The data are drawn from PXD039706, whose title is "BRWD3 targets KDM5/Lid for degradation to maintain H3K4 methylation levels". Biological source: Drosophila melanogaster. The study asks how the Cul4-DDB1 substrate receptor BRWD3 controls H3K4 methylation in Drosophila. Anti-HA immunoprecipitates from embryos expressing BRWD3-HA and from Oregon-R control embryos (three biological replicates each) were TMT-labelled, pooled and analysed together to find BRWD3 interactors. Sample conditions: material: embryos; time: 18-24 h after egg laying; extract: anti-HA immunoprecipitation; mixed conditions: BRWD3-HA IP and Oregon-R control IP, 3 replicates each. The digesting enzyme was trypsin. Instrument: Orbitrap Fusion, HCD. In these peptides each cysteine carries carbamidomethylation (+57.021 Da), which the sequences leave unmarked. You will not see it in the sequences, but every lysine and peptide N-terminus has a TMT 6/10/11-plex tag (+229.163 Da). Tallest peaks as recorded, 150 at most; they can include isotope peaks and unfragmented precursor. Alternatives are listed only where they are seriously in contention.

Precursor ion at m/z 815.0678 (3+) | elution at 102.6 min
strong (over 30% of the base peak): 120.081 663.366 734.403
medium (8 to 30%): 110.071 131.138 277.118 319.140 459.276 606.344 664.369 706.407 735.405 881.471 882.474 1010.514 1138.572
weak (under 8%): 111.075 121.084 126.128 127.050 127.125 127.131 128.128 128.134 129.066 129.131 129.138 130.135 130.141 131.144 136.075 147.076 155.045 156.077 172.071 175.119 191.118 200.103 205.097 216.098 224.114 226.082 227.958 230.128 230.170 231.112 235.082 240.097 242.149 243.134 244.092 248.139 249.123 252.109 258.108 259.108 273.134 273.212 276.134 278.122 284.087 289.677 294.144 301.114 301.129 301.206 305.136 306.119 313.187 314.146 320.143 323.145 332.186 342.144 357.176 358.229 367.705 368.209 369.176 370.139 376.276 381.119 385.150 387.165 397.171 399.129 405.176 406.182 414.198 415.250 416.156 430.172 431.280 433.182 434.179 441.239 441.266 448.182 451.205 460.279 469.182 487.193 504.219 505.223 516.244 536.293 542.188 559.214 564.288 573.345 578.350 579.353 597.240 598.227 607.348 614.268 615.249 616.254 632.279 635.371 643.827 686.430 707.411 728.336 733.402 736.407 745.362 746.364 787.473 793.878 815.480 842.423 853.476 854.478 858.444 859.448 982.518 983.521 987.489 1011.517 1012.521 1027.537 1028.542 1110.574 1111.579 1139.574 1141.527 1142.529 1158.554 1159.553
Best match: AGTFGAFEQFGNELLQANHY, 0.99
Formula: C109[13C]4H160N27[15N]O33
Calculated monoisotopic mass: 2442.1807 Da
Error: +0.4 ppm
Intensity explained: 87%
Bond coverage: 17 of 19
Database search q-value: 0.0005
Source protein: Spectrin alpha chain (alpha-Spec, P13395)
Location: 1340-1359
Measured neutral mass: 2442.182 Da
Cleavage: one end was not made by the enzyme
Fragment ions:
- 120.081: F immonium
- 734.403: b6+
- 663.366: b5+
- 735.405: b6+ M+1
- 706.407: a6+
- 319.140: y2+
- 881.471: b7+
- 110.071: H immonium
- 1010.514: b8+
- 459.276: b3+
- 664.369: b5+ M+1
- 606.344: b4+
- 882.474: b7+ M+1
- 277.118: int. FE
- 131.138: tag reporter
- 1138.572: b9+
- 1011.517: b8+ M+1
- 240.097: int. EQ-H2O
- 129.066: int. GA
- 853.476: a7+
- 230.170: intact tag
- 121.084: F immonium M+1
- 433.182: y3+
- 615.249: y5-NH3+
- 504.219: y4+
- 745.362: y6+
- 1139.574: b9+ M+1
- 252.109: int. NH
- 707.411: a6+ M+1
- 301.114: int. GNE
- 128.128: tag reporter
- 127.131: tag reporter
- 982.518: a8+
- 249.123: int. TF
- 126.128: tag reporter
- 127.125: tag reporter
- 172.071: int. GN
- 301.206: b1+
- 632.279: y5+
- 129.138: tag reporter
- 578.350: a4+
- 323.145: int. ANH
- 244.092: int. NE
- 276.134: int. QF
- 607.348: b4+ M+1
- 746.364: y6+ M+1
- 358.229: b2+
- 129.131: tag reporter
- 854.478: a7+ M+1
- 431.280: a3+
- 858.444: y7+
- 320.143: y2+ M+1
- 130.141: tag reporter
- 487.193: y4-NH3+
- 416.156: y3-NH3+
- 1158.554: y10+
- 301.129: y2-H2O+
- 231.112: int. TF-H2O
- 258.108: int. EQ
- 983.521: a8+ M+1
- 128.134: tag reporter
- 357.176: int. NEL
- 205.097: int. FG
- 131.144: tag reporter
- 242.149: int. LQ
- 1110.574: a9+
- 405.176: int. FEQ
- 460.279: b3+ M+1
- 448.182: int. FGNE
- 314.146: int. QAN
- 728.336: y6-NH3+
- 273.212: a1+
- 635.371: a5+
- 248.139: int. QF-CO
- 616.254: y5-NH3+ M+1
- 1142.529: y10-NH3+ M+1
- 259.108: int. FE-H2O
- 224.114: int. NH-CO
- 136.075: Y immonium
- 216.098: int. NE-CO
- 278.122: int. FE M+1
- 1111.579: a9+ M+1
- 441.266: b3-H2O+
- 451.205: int. QANH
- 859.448: y7+ M+1
- 1141.527: y10-NH3+
- 387.165: int. FEQ-H2O
- 736.407: b6+ M+2
- 505.223: y4+ M+1
- 1159.553: y10+ M+1
- 313.187: int. LQA
- 111.075: H immonium M+1
- 243.134: int. EL
- 1012.521: b8+ M+2
- 200.103: int. QA
- 987.489: y8+
- 226.082: int. NE-H2O
- 414.198: int. GNEL
- 579.353: a4+ M+1
- 130.135: tag reporter